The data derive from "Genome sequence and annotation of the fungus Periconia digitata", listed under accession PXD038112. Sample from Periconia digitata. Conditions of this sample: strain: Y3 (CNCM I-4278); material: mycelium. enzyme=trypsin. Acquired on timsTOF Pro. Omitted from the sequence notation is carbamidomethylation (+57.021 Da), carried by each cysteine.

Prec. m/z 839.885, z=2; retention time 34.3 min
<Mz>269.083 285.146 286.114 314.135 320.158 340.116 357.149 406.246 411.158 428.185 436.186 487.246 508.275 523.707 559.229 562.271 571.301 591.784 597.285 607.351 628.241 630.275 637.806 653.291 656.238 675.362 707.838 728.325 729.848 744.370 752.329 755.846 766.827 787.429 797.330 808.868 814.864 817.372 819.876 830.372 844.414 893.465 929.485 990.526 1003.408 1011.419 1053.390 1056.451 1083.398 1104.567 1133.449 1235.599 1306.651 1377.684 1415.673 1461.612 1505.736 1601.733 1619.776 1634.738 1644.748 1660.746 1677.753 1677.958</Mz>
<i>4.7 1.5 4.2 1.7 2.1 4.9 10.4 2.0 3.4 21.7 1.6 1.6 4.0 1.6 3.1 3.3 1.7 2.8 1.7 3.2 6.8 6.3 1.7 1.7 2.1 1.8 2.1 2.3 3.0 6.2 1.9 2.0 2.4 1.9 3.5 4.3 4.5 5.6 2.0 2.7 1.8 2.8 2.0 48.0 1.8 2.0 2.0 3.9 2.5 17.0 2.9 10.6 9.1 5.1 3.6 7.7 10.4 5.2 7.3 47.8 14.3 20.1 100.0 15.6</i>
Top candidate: [+43.0058]-NQAAM[+15.9949]NPANTVFDVK
P(correct): 90%
Intensity explained: 25%; Protein: non-chaperonin molecular chaperone ATPase (PDIGIT_LOCUS2044, A0A9W4U319); Residues: 60-74; Observed mass: 1677.755 Da
Assignments:
y4: 508.28
y5: 607.35
y8: 893.47
y9: 990.53
y10: 1104.57
b2: 286.11
b3: 357.15
b4: 428.19
y9-NH3++: 487.25
b2-NH3: 269.08
b4-NH3: 411.16